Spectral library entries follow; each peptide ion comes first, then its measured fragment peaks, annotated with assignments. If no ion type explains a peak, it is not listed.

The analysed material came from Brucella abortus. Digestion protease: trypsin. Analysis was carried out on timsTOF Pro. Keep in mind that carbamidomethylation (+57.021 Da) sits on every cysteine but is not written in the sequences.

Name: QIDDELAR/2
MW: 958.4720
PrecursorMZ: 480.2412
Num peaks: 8
339.168 5 b3-H2O
359.239 22 y3
470.268 3 y4-H2O
488.284 12 y4
583.231 6 b5-H2O
603.316 21 y5
718.337 100 y6
831.432 4 y7
Reliability: confident

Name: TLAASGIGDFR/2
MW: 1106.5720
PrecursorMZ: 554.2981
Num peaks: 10
215.135 20 b2
286.177 15 b3
339.201 20 b4-H2O
483.255 22 b6-H2O
494.239 41 y4
607.318 13 y5
664.344 78 y6
751.376 77 y7
822.420 22 y8
893.445 100 y9
Reliability: fairly confident